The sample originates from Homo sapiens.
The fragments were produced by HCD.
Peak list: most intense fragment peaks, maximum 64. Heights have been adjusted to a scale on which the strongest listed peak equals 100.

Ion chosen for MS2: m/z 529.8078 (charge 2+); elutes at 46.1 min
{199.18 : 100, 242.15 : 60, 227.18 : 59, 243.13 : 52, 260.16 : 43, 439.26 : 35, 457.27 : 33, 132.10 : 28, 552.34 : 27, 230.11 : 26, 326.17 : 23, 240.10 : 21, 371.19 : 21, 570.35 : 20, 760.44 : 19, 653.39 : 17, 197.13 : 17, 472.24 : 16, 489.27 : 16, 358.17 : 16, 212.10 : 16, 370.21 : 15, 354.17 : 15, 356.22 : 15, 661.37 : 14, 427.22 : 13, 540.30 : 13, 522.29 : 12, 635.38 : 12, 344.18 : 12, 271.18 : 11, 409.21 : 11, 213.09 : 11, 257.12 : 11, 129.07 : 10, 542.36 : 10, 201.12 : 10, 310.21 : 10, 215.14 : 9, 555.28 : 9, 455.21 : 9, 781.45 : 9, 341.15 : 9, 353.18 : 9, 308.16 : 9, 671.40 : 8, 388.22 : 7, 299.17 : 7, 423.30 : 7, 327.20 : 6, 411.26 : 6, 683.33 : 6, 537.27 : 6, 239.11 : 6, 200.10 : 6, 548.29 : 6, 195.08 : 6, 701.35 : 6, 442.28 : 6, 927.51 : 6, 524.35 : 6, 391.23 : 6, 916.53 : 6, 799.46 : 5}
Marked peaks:
  132.10 y1
  197.13 internal TL-H2O
  199.18 a2
  212.10 internal TQ-H2O
  215.14 internal TL
  227.18 b2
  230.11 internal TQ
  242.15 y2-H2O
  243.13 y2-NH3
  257.12 internal QQ
  260.16 y2
  326.17 internal IET-H2O
  344.18 internal IET
  356.22 b3
  358.17 internal TQQ
  370.21 y3-H2O
  371.19 y3-NH3
  388.22 y3
  439.26 b4-H2O
  457.27 b4
  472.24 y4-NH3
  489.27 y4
  542.36 a5
  552.34 b5-H2O
  570.35 b5
  653.39 b6-H2O
  671.40 b6
  781.45 b7-H2O
  799.46 b7
  927.51 b8
Candidates:
1) IIETLTQQL (99%)
Modifications: none | Theoretical neutral mass: 1057.6019 Da | Precursor error: -0.8 ppm | Bond coverage: 7 of 8 | From protein: Prefoldin subunit 2 (PFDN2, Q9UHV9) | Observed mass: 1057.601 Da | Stretches of unproven order: none
Probable co-eluting peptide: AAGVVLEMIR, charge 2, m/z 529.80; its peaks: b3 200.10, b4 299.17, y4 548.29, y5 661.37, y6 760.44, y8 916.53